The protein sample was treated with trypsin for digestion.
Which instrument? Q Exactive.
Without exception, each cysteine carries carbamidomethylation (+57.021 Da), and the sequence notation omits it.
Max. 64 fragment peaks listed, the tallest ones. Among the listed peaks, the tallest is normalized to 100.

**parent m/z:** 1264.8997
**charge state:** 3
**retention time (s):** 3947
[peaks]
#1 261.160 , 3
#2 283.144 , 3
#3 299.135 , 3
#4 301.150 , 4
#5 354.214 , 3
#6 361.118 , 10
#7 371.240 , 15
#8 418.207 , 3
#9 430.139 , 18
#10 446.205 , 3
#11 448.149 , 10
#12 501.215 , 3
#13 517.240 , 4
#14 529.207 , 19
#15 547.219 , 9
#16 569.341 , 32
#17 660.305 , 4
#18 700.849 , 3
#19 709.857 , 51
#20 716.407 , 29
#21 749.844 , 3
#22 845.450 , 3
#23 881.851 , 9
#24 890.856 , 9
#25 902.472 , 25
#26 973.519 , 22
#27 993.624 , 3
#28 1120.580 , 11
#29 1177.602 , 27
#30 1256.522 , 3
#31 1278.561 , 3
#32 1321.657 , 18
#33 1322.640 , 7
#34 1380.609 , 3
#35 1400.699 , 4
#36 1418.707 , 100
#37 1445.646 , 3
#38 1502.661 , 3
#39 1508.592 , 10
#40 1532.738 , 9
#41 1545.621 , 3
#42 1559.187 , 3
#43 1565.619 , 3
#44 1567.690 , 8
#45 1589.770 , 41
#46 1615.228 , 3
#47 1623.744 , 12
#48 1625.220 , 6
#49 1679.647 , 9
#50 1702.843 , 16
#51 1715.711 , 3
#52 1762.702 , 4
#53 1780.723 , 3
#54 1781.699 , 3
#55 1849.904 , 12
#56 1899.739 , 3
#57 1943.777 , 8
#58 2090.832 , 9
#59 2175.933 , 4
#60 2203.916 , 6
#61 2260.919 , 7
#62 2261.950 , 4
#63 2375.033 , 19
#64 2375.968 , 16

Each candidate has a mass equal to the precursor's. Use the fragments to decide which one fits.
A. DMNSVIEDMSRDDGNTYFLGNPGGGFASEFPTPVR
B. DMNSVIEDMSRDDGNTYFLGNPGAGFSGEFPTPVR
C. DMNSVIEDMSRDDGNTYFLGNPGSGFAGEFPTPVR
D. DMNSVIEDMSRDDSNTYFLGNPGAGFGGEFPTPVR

Option C. Totals of matched b and y ions: 28 for A, 29 for B, 32 for C and 13 for D.

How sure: secure
Assignments: 261.160 is int(FL), 299.135 is int(PGSG), 301.150 is int(NSV), 354.214 is y3-NH3, 361.118 is b3, 371.240 is y3, 430.139 is b4-H2O, 446.205 is int(PGSGF), 448.149 is b4, 517.240 is int(PGSGFA), 529.207 is b5-H2O, 547.219 is b5, 569.341 is y5, 660.305 is b6, 700.849 is y14-H2O++, 709.857 is y14++, 716.407 is y6, 845.450 is y7, 881.851 is b16-H2O++, 890.856 is b16++, 902.472 is y8, 973.519 is y9, 1120.580 is y10, 1177.602 is y11, 1256.522 is b23-NH3++, 1278.561 is b11, 1321.657 is y13, 1400.699 is y14-H2O, 1418.707 is y14, 1502.661 is y28++, 1508.592 is b13, 1532.738 is y15, 1565.619 is b14, 1589.770 is y16, 1615.228 is y30-NH3++, 1623.744 is y30++, 1679.647 is b15, 1702.843 is y17, 1762.702 is b16-H2O, 1780.723 is b16, 1849.904 is y18, 1943.777 is b17, 2090.832 is b18, 2175.933 is a19, 2203.916 is b19, 2260.919 is b20, 2375.033 is b21